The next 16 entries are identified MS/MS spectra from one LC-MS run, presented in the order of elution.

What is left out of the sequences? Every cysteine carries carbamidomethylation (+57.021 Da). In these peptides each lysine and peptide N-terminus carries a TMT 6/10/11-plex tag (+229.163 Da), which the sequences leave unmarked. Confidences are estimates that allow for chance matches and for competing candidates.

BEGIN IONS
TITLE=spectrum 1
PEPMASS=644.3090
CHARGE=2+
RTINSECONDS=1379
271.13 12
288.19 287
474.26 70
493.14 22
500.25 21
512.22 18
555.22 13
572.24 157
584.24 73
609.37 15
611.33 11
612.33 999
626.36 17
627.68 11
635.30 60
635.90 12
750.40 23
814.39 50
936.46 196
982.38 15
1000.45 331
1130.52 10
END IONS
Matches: {"EDYM[Oxidation]TDLR": 0.90}
Annotated peaks: 288.19 is y2, 474.26 is b2, 609.37 is a3, 635.30 is prec-H2O 2+, 814.39 is y6, 982.38 is b6-H2O, 1000.45 is b6

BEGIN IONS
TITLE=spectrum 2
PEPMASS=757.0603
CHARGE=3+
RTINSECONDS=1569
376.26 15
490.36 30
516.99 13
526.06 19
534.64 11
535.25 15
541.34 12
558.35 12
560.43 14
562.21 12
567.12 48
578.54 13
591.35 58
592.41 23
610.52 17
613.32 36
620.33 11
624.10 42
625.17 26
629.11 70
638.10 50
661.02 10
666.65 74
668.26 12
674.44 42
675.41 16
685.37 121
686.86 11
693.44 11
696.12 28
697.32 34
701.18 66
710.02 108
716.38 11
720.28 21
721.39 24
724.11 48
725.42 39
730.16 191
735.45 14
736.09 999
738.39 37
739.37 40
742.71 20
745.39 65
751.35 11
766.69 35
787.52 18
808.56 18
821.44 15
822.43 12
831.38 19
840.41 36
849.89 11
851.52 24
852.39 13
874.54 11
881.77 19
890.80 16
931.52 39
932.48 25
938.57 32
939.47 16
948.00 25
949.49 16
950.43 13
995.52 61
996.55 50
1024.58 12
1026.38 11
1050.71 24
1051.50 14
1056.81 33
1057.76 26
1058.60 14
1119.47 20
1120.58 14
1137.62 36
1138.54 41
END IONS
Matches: {"GFQGTTQTSHGSLM[Oxidation]TNK": 0.99}
Annotated peaks: 490.36 is y2, 591.35 is y3, 592.41 is y3 iso1, 710.02 is b12 2+, 721.39 is y4-NH3, 738.39 is y4, 851.52 is y5, 852.39 is y5 iso1, 931.52 is b7-H2O, 995.52 is y7, 1050.71 is b8, 1137.62 is b9

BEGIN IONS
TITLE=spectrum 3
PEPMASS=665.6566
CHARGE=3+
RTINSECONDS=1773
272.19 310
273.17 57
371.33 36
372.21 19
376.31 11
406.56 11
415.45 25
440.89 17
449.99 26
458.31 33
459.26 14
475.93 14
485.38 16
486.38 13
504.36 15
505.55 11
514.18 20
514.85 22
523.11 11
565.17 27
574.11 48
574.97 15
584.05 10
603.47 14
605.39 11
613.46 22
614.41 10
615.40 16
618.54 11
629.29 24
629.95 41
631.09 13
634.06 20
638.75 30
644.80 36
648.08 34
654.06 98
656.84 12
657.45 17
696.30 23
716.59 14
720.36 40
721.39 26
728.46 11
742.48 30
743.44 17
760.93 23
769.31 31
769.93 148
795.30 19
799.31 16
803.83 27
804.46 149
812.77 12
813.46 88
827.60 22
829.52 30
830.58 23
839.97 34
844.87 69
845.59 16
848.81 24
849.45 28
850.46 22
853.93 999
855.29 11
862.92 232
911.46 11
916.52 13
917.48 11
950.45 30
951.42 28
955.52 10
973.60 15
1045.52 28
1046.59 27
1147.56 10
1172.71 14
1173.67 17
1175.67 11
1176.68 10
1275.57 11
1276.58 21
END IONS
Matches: {"LAAQESSETEDM[Oxidation]SVPR": 0.90}
Annotated peaks: 272.19 is y2, 371.33 is y3, 458.31 is y4, 613.46 is b4, 614.41 is b4 iso1, 629.29 is b10-H2O 2+, 720.36 is y6, 742.48 is b5, 743.44 is b5 iso1, 769.31 is b12 2+, 829.52 is b6, 849.45 is y7, 950.45 is y8, 1045.52 is b8

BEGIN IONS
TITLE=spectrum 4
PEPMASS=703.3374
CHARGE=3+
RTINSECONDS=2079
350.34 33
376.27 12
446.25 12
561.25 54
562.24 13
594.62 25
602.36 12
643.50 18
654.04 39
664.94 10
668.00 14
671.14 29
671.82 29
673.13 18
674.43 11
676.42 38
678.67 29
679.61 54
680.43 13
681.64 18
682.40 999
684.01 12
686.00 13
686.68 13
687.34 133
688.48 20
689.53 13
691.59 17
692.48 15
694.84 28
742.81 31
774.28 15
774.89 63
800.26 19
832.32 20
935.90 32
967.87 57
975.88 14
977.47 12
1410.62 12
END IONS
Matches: {"TDDLVREEVAPCM[Oxidation]GDR": 0.90}
Annotated peaks: 561.25 is b3, 562.24 is b3 iso1, 594.62 is b8 2+, 654.04 is y5, 679.61 is b10 2+, 967.87 is b15 2+

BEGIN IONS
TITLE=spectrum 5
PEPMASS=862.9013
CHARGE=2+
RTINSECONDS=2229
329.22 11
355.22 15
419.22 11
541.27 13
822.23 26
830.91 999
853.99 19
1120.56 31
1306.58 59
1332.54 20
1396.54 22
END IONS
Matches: {"VWCTTNEGEPM[Oxidation]R": 0.90}
Annotated peaks: 329.22 is b1, 419.22 is y3, 1120.56 is b7, 1306.58 is b9, 1396.54 is y11

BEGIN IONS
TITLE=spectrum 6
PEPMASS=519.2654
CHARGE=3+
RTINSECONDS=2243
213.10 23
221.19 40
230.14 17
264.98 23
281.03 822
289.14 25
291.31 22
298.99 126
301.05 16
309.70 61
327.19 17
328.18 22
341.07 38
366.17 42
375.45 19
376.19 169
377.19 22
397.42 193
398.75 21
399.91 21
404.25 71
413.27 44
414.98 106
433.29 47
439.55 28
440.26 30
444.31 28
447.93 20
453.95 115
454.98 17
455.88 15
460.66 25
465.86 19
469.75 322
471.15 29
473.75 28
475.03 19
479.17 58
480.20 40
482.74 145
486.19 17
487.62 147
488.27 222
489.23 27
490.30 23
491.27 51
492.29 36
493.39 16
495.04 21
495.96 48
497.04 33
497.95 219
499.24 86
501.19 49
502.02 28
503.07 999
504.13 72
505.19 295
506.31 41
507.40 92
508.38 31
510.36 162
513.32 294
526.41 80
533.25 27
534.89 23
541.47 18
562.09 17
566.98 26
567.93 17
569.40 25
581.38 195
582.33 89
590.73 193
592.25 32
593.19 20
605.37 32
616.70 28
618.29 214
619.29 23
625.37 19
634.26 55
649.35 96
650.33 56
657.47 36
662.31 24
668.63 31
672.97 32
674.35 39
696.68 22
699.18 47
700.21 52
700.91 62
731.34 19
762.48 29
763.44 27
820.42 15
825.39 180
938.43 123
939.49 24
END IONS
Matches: {"EESSYILESNR": 0.99}
Annotated peaks: 289.14 is y2, 309.70 is y5 2+, 366.17 is y6 2+, 376.19 is y3, 377.19 is y3 iso1, 469.75 is b6 2+, 482.74 is y8-NH3 2+ or y8-H2O 2+, 488.27 is b2, 489.23 is b2 iso1, 491.27 is y8 2+, 505.19 is y4, 506.31 is y4 iso1, 513.32 is prec-H2O 3+, 526.41 is b7 2+, 618.29 is y5, 619.29 is y5 iso1, 662.31 is b4, 825.39 is b5, 938.43 is b6, 939.49 is b6 iso1

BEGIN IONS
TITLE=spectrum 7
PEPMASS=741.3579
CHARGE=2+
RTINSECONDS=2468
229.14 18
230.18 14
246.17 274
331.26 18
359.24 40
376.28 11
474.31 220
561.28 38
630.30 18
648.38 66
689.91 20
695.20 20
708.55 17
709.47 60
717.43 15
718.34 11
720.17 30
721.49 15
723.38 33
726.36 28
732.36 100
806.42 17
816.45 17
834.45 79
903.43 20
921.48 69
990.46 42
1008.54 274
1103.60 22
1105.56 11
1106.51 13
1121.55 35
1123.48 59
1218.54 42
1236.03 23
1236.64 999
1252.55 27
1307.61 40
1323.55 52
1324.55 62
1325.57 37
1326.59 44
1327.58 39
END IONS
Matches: {"EDSSWSSLDAR": 0.98}
Annotated peaks: 246.17 is y2, 331.26 is a1, 359.24 is b1, 474.31 is y4 or b2, 732.36 is prec-H2O 2+, 1008.54 is y9 or b7, 1103.60 is b8-H2O, 1105.56 is y10-H2O, 1121.55 is b8, 1123.48 is y10, 1218.54 is b9-H2O, 1236.64 is b9, 1307.61 is b10

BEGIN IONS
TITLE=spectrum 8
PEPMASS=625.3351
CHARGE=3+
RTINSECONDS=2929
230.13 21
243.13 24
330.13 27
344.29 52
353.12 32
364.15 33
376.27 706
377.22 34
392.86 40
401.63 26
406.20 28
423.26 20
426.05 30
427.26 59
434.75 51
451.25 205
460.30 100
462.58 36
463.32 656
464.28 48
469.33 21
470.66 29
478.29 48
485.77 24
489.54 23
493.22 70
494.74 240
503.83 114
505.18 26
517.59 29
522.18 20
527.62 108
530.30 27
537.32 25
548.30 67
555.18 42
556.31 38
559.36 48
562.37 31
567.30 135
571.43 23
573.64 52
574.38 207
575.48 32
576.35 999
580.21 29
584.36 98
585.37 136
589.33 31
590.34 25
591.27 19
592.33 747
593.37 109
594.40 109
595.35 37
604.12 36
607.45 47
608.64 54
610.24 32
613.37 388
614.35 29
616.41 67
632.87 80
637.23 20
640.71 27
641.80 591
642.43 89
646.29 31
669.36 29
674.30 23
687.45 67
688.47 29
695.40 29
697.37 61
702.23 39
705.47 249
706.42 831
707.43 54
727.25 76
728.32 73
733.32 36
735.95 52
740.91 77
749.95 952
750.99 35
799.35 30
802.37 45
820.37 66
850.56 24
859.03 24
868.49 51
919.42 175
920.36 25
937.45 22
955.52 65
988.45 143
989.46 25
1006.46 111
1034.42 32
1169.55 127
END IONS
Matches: {"NSQSSSVSYLESK": 0.99}
Annotated peaks: 344.29 is b1, 376.27 is y1, 377.22 is y1 iso1, 451.25 is b7-H2O 2+, 460.30 is b7 2+, 463.32 is y2, 464.28 is y2 iso1, 478.29 is y6 2+, 494.74 is b8-H2O 2+, 503.83 is b8 2+, 527.62 is y7 2+, 559.36 is b3, 574.38 is y3-H2O, 575.48 is y3-H2O iso1, 576.35 is b9-H2O 2+, 585.37 is b9 2+, 592.33 is y3, 593.37 is y3 iso1, 641.80 is b10 2+, 646.29 is b4, 687.45 is y4-H2O, 705.47 is y4, 706.42 is b11 2+, 733.32 is b5, 749.95 is b12 2+, 820.37 is b6, 868.49 is y5, 919.42 is b7, 920.36 is b7 iso1, 955.52 is y6, 988.45 is b8-H2O, 1006.46 is b8, 1169.55 is b9

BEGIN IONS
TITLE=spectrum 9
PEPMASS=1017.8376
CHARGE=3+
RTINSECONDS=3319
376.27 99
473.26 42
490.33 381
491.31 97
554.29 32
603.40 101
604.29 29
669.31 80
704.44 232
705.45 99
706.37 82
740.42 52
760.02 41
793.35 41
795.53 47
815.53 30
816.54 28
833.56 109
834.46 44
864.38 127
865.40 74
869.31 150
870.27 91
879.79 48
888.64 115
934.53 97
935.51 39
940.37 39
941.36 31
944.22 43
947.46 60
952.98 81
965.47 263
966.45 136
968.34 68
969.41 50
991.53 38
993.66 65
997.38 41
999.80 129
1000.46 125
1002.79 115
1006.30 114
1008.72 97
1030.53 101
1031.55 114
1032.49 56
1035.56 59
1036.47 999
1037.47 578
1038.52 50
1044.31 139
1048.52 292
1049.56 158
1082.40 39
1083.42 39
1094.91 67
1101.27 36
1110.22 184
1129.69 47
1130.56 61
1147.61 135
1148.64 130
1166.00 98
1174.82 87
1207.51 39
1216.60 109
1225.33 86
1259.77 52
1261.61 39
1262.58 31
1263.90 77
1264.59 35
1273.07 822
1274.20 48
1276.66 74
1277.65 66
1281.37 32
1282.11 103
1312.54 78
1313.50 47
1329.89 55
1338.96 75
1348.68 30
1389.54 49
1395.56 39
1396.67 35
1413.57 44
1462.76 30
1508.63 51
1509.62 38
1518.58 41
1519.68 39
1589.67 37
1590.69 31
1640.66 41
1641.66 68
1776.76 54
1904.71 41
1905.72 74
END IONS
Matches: {"SCTQSATAPQQEADAEVNTETLNK": 0.99}
Annotated peaks: 376.27 is y1, 473.26 is y2-NH3, 490.33 is y2, 491.31 is y2 iso1, 603.40 is y3, 604.29 is y3 iso1, 704.44 is y4, 705.45 is y4 iso1, 760.02 is b12 2+, 793.35 is b5, 795.53 is b13 2+, 815.53 is y5-H2O, 833.56 is y5, 834.46 is y5 iso1, 864.38 is b6, 865.40 is b6 iso1, 888.64 is b15 2+, 934.53 is y6, 935.51 is y6 iso1, 947.46 is b7-H2O, 952.98 is b16 2+, 965.47 is b7, 966.45 is b7 iso1, 1002.79 is b17 2+, 1008.72 is y16 2+, 1030.53 is y7-H2O, 1031.55 is y7-NH3, 1032.49 is y7-NH3 iso1, 1036.47 is b8, 1037.47 is b8 iso1, 1044.31 is y17 2+, 1048.52 is y7, 1049.56 is y7 iso1, 1110.22 is b19 2+, 1129.69 is y8-H2O, 1147.61 is y8, 1166.00 is b20-H2O 2+ or b20-NH3 2+, 1174.82 is b20 2+, 1225.33 is b21 2+, 1261.61 is b10, 1262.58 is b10 iso1, 1273.07 is b22-H2O 2+, 1276.66 is y9, 1277.65 is y9 iso1, 1389.54 is b11, 1462.76 is y11, 1518.58 is b12, 1519.68 is b12 iso1, 1589.67 is b13, 1590.69 is b13 iso1, 1904.71 is b16

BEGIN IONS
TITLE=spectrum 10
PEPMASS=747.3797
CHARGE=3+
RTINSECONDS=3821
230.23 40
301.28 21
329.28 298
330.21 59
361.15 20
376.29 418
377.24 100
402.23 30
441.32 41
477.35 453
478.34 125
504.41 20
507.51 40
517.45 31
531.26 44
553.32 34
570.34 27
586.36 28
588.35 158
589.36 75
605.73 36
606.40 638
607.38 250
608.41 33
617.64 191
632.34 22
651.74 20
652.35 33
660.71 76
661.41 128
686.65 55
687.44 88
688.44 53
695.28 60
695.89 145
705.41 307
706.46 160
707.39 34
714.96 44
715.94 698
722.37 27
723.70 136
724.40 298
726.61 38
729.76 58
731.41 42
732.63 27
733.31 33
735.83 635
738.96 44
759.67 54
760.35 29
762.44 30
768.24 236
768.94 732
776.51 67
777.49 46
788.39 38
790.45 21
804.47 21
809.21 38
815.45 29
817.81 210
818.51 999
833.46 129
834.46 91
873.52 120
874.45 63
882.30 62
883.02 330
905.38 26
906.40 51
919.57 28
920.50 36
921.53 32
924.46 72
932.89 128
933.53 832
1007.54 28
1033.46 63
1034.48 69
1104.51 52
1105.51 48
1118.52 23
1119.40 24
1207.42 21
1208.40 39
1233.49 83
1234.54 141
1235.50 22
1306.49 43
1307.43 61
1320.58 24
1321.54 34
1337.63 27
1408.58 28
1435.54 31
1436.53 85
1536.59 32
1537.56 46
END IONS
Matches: {"VPCSSLCAESSGAVETK": 0.99}
Annotated peaks: 301.28 is a1, 329.28 is b1, 376.29 is y1, 377.24 is y1 iso1, 477.35 is y2, 478.34 is y2 iso1, 504.41 is y8 2+, 586.36 is b3, 588.35 is y3-H2O, 606.40 is y3, 607.38 is y3 iso1, 617.64 is b9 2+, 687.44 is y4-H2O, 705.41 is y4, 706.46 is y4 iso1, 760.35 is b5, 768.24 is b13 2+, 776.51 is y5, 817.81 is b14 2+, 833.46 is y6, 873.52 is b6, 874.45 is b6 iso1, 920.50 is y7, 932.89 is b16 2+, 1007.54 is y8, 1033.46 is b7, 1104.51 is b8, 1233.49 is b9, 1320.58 is b10

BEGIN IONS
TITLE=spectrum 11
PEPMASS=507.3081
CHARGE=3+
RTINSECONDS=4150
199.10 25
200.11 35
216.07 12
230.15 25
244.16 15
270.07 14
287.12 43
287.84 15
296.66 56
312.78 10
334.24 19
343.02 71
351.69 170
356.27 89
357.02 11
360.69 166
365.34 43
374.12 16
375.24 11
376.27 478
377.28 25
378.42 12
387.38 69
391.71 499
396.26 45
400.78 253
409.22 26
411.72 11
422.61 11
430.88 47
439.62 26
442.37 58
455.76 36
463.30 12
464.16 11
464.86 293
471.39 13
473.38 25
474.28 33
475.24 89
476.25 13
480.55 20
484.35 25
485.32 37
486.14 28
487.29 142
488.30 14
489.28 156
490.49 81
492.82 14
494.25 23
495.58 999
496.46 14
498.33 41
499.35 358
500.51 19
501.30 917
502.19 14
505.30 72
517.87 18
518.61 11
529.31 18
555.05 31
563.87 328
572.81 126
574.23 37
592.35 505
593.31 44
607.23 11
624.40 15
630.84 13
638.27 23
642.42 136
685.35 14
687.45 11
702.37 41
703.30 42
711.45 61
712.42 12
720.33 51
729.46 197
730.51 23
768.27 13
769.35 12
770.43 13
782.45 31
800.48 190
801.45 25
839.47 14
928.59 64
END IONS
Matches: {"LVSLSAQSEK": 0.99}
Annotated peaks: 296.66 is y3 2+, 356.27 is b5-H2O 2+, 360.69 is y4 2+, 365.34 is b5 2+, 376.27 is y1, 377.28 is y1 iso1, 391.71 is b6-H2O 2+, 396.26 is y5 2+, 400.78 is b6 2+, 442.37 is b2, 464.86 is b7 2+, 487.29 is y2-H2O or y7-H2O 2+, 499.35 is b8-H2O 2+, 505.30 is y2, 563.87 is b9-H2O 2+, 572.81 is b9 2+, 592.35 is y3, 593.31 is y3 iso1, 642.42 is b4, 702.37 is y4-H2O, 711.45 is b5-H2O, 712.42 is b5-H2O iso1, 720.33 is y4, 729.46 is b5, 730.51 is b5 iso1, 782.45 is b6-H2O, 800.48 is b6, 801.45 is b6 iso1, 928.59 is b7

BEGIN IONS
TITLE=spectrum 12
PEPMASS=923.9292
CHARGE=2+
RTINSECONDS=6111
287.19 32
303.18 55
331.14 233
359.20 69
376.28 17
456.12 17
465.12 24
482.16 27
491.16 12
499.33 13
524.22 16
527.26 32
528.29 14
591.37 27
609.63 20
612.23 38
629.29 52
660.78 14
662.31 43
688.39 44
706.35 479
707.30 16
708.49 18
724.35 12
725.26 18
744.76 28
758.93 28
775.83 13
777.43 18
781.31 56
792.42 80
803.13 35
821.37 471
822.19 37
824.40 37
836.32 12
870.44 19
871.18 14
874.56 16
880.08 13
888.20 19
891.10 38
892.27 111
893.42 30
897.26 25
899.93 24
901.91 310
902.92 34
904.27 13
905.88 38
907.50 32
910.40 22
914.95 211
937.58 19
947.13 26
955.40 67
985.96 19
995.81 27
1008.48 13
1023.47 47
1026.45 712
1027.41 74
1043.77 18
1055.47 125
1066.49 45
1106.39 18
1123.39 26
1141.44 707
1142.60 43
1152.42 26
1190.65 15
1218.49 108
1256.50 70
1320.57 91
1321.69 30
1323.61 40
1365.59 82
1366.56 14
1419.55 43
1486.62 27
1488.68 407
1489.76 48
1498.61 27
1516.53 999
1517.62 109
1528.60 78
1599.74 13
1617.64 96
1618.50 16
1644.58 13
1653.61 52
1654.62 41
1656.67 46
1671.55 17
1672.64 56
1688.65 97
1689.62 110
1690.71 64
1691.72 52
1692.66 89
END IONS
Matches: {"TPYDDAYYFYGSR": 0.99}
Annotated peaks: 303.18 is a1, 331.14 is b1, 465.12 is y4-NH3, 482.16 is y4, 591.37 is b3, 612.23 is y5-NH3, 629.29 is y5, 688.39 is b4-H2O, 706.35 is b4, 707.30 is b4 iso1, 758.93 is y12 2+, 792.42 is y6, 821.37 is b5, 822.19 is b5 iso1, 892.27 is b6, 893.42 is b6 iso1, 914.95 is prec-H2O 2+, 955.40 is y7, 1026.45 is y8, 1027.41 is y8 iso1, 1055.47 is b7, 1123.39 is y9-H2O, 1141.44 is y9, 1142.60 is y9 iso1, 1218.49 is b8, 1256.50 is y10, 1365.59 is b9, 1366.56 is b9 iso1, 1419.55 is y11, 1498.61 is y12-H2O, 1516.53 is y12, 1517.62 is y12 iso1, 1528.60 is b10, 1672.64 is b12

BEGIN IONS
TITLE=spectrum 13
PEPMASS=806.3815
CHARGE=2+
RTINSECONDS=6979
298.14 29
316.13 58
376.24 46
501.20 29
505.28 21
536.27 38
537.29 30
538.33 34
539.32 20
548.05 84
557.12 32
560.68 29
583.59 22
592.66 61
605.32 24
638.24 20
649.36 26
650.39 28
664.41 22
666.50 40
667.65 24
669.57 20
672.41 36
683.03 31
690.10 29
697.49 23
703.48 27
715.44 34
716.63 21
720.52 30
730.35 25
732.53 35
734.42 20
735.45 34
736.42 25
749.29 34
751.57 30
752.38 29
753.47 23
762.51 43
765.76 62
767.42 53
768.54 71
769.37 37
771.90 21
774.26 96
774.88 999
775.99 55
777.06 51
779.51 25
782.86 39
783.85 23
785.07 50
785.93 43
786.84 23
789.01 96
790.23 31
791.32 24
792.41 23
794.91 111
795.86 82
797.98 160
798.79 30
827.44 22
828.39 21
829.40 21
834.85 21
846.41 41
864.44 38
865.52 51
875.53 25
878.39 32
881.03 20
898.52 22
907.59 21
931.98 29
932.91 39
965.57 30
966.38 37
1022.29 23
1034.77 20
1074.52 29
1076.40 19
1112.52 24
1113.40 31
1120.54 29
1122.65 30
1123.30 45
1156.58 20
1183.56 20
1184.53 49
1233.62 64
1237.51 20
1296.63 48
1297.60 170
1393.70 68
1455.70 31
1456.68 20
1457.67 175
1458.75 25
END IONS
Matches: {"FLNMETM[Oxidation]ALCH": 0.85, "none of these": 0.15}
Annotated peaks: 298.14 is y2-H2O, 316.13 is y2, 730.35 is y6-H2O, 735.45 is b4, 846.41 is b5-H2O, 864.44 is b5, 965.57 is b6, 1112.52 is b7, 1183.56 is b8, 1296.63 is b9

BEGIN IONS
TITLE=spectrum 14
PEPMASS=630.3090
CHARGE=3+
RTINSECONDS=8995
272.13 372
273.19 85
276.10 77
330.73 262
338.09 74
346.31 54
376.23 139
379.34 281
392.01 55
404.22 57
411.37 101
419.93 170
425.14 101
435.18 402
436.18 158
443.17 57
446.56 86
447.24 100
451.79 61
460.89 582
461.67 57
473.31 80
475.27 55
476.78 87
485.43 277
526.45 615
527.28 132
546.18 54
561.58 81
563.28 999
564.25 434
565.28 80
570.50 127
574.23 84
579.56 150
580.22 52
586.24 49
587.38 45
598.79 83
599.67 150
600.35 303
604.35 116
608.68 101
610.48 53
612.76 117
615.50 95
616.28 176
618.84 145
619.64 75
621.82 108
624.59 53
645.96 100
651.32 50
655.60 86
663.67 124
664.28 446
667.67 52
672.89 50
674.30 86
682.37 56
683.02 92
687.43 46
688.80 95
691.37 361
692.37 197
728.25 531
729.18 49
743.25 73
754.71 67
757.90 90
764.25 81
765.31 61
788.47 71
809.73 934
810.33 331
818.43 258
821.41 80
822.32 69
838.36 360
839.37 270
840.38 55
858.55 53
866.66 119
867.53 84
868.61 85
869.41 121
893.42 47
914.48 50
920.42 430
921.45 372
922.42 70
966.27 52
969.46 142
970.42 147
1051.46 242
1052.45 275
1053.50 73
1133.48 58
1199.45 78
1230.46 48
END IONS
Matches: {"AMMPPYMFQQYPR": 0.99}
Annotated peaks: 272.13 is y2, 404.22 is a2, 419.93 is y6 2+, 435.18 is y3, 436.18 is y3 iso1, 460.89 is b6 2+, 485.43 is y7 2+, 526.45 is b7 2+, 563.28 is y4 or b3, 599.67 is b8 2+, 615.50 is y9 2+, 663.67 is y10 2+ or b9 2+, 674.30 is y5-NH3, 691.37 is y5, 692.37 is y5 iso1, 728.25 is b10 2+, 809.73 is b11 2+, 821.41 is y6-NH3, 838.36 is y6, 920.42 is b6, 969.46 is y7, 1051.46 is b7

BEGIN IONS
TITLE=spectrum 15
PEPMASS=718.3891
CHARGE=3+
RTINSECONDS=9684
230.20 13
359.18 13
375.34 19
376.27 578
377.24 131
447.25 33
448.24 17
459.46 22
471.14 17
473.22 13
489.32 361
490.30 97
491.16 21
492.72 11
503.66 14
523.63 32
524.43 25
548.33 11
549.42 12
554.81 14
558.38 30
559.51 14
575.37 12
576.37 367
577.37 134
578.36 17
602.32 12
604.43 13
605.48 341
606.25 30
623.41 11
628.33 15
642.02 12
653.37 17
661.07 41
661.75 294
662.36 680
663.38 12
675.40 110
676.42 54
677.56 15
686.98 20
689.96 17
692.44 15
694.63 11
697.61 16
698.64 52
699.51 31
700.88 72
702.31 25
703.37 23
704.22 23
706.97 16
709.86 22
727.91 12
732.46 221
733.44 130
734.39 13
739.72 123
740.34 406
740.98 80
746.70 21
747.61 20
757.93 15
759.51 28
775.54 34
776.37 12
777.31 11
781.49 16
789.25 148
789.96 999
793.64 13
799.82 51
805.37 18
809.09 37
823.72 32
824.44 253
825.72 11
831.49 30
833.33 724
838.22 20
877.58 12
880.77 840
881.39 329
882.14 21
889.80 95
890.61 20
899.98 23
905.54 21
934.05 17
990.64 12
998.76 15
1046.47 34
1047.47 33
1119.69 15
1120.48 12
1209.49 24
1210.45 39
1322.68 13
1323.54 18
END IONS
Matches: {"CPANNMEYLVGVSIK": 0.99}
Annotated peaks: 376.27 is y1, 377.24 is y1 iso1, 489.32 is y2, 490.30 is y2 iso1, 523.63 is b7 2+, 576.37 is y3, 577.37 is y3 iso1, 605.48 is b8 2+, 661.75 is b9 2+, 675.40 is y4, 676.42 is y4 iso1, 702.31 is b10-H2O 2+, 732.46 is y5, 733.44 is y5 iso1, 740.34 is b11 2+, 789.25 is b12 2+ or y12-H2O 2+, 831.49 is y6, 833.33 is b13 2+, 889.80 is b14 2+, 1046.47 is b7, 1209.49 is b8

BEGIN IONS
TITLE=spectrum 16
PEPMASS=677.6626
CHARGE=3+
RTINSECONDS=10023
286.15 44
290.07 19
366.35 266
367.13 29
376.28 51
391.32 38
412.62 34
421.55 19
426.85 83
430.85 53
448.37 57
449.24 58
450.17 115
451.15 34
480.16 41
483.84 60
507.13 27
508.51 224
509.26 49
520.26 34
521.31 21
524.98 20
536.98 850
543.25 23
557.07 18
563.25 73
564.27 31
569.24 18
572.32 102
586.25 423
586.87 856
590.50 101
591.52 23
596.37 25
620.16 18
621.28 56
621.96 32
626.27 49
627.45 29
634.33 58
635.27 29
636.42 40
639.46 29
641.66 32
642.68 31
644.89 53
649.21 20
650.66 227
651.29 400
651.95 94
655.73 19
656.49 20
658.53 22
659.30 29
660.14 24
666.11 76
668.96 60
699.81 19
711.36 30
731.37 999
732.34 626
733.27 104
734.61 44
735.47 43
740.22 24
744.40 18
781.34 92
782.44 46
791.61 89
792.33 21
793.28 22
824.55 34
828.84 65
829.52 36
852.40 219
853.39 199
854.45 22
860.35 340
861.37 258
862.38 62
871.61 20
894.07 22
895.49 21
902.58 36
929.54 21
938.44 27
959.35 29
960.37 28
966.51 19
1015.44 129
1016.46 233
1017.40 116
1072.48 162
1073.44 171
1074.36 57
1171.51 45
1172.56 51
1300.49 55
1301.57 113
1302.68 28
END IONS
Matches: {"CFLMAYGVEPALCDR": 0.99}
Annotated peaks: 290.07 is y2, 366.35 is y6 2+, 426.85 is b5 2+, 430.85 is y7 2+, 450.17 is y3, 451.15 is y3 iso1, 480.16 is y8 2+, 508.51 is y9 2+ or b6 2+, 536.98 is b7 2+, 563.25 is y4, 564.27 is y4 iso1, 586.25 is b8 2+, 590.50 is y10 2+, 634.33 is y5, 635.27 is y5 iso1, 651.29 is b9 2+, 731.37 is y6, 781.34 is b4, 791.61 is b12 2+, 852.40 is b5, 860.35 is y7, 959.35 is y8, 1015.44 is b6, 1016.46 is y9, 1017.40 is y9 iso1, 1072.48 is b7, 1171.51 is b8

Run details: Sample species: Homo sapiens. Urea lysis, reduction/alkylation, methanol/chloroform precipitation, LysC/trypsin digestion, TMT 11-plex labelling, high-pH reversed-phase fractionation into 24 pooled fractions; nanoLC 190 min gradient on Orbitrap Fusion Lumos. Conditions of this sample: run type: fraction series; strain: Jurkat; material: cells; health: T-cell acute lymphoblastic leukemia cell line; time: 4 hours; tmt channels: vehicle (DMSO) x3, ALV1 1 µM, ALV2 1 µM; fraction: 4. Protease used: trypsin. Instrument and fragmentation method: Orbitrap Fusion Lumos, CID. MS2 resolution: low (0.5 m/z tolerance).